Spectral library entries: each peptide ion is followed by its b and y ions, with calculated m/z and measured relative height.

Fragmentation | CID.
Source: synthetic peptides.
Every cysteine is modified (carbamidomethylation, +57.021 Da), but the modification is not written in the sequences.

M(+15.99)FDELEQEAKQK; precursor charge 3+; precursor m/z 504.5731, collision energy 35
1109.45 0.01 b9
1102.57 0.01 y9
1038.41 0.01 b8
909.37 0.01 b7
860.45 0.02 y7
781.31 0.03 b6
731.40 0.03 y6
683.30 0.48 b11^2
682.84 0.48 y11^2
652.26 0.03 b5
619.27 0.02 b10^2
609.30 1.00 y10^2
603.35 0.05 y5
551.79 0.22 y9^2
539.18 0.04 b4
487.27 0.39 y8^2
474.30 0.09 y4
430.73 0.20 y7^2
410.14 0.04 b3
403.27 0.03 y3
366.21 0.09 y6^2
302.18 0.05 y5^2
295.11 0.06 b2
275.17 0.02 y2
237.66 0.02 y4^2
147.11 0.02 y1

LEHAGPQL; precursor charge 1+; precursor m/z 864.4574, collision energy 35
751.37 0.16 y7
733.36 0.67 b7
622.33 1.00 y6
605.30 0.08 b6
508.25 0.50 b5
485.27 0.19 y5
451.23 0.38 b4
414.23 0.21 y4
380.19 0.22 b3
357.21 0.15 y3
260.16 0.01 y2
243.13 0.01 b2

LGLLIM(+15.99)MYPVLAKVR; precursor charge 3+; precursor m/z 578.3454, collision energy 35
1336.75 0.01 y11
1331.75 0.01 b12
1260.71 0.01 b11
1223.66 0.01 y10
1147.63 0.01 b10
1076.63 0.01 y9
1048.56 0.01 b9
951.50 0.05 b8
945.59 0.02 y8
810.47 0.51 y14^2
788.44 0.07 b7
782.52 0.41 y7
781.96 0.41 y13^2
779.96 0.01 b14^2
730.42 0.01 b13^2
725.42 0.59 y12^2
685.47 0.02 y6
668.88 1.00 y11^2
657.40 0.05 b6
612.34 0.68 y10^2
586.40 0.10 y5
538.82 0.21 y9^2
510.36 0.12 b5
473.32 0.23 y4
473.30 0.23 y8^2
402.28 0.03 y3
397.28 0.18 b4
391.77 0.12 y7^2
343.24 0.03 y6^2
293.71 0.02 y5^2
284.20 0.19 b3
274.19 0.02 y2
237.16 0.01 y4^2
175.12 0.01 y1
171.11 0.01 b2

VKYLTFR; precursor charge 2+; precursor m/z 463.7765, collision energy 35
827.48 0.01 y6
752.43 0.01 b6
699.38 1.00 y5
605.37 0.01 b5
536.32 0.14 y4
504.32 0.02 b4
423.24 0.06 y3
414.24 0.14 y6^2
391.23 0.05 b3
376.72 0.01 b6^2
350.19 0.01 y5^2
322.19 0.01 y2
303.19 0.01 b5^2
228.17 0.15 b2
175.12 0.01 y1

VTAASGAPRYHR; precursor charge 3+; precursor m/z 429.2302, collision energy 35
974.51 0.01 b10
856.45 0.01 y7
799.43 0.01 y6
728.40 0.01 y5
655.34 0.01 b8
631.34 0.01 y4
593.81 0.21 y11^2
558.29 0.02 b7
556.29 0.01 b11^2
543.28 1.00 y10^2
507.77 0.09 y9^2
487.25 0.01 b6
475.24 0.01 y3
472.25 0.07 y8^2
430.23 0.01 b5
406.22 0.01 b9^2
400.22 0.02 y6^2
364.70 0.01 y5^2
343.20 0.02 b4
316.17 0.01 y4^2
312.18 0.01 y2
272.16 0.01 b3
238.12 0.01 y3^2
201.12 0.10 b2
175.12 0.01 y1

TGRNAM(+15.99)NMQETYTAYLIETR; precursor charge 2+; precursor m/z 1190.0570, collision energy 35
1974.90 0.06 b17
1950.89 0.03 y16
1879.86 0.07 y15
1861.82 0.05 b16
1748.74 0.07 b15
1732.82 0.10 y14
1618.78 0.28 y13
1585.67 0.12 b14
1514.64 0.03 b13
1487.74 0.28 y12
1413.59 0.03 b12
1359.68 0.26 y11
1250.53 0.17 b11
1230.64 1.00 y10
1139.53 0.12 y19^2
1129.59 0.41 y9
1052.48 0.07 b18^2
1032.97 0.03 y17^2
1020.43 0.13 b9
975.95 0.08 y16^2
966.53 0.35 y8
940.43 0.03 y15^2
892.38 0.23 b8
874.87 0.17 b15^2
866.91 0.28 y14^2
865.48 0.48 y7
794.44 0.40 y6
793.34 0.03 b14^2
761.34 0.07 b7
744.37 0.06 y12^2
707.30 0.02 b12^2
680.34 0.11 y11^2
647.29 0.06 b6
631.38 0.27 y5
575.24 0.04 b10^2
518.29 0.10 y4
500.26 0.07 b5
429.22 0.08 b4
405.21 0.13 y3

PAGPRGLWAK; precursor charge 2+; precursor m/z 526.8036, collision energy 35
955.55 0.10 y9
906.49 1.00 b9
884.51 0.22 y8
835.46 0.59 b8
827.49 0.07 y7
730.44 0.01 y6
649.38 0.24 b7
574.33 0.05 y5
536.29 0.02 b6
517.31 0.72 y4
479.27 0.07 b5
478.28 0.26 y9^2
453.75 0.40 b9^2
442.76 0.24 y8^2
418.23 0.20 b8^2
414.25 0.03 y7^2
404.23 0.28 y3
365.72 0.01 y6^2
325.19 0.02 b7^2
323.17 0.01 b4
240.14 0.01 b5^2
226.12 0.03 b3
218.15 0.14 y2
169.10 0.04 b2
147.11 0.01 y1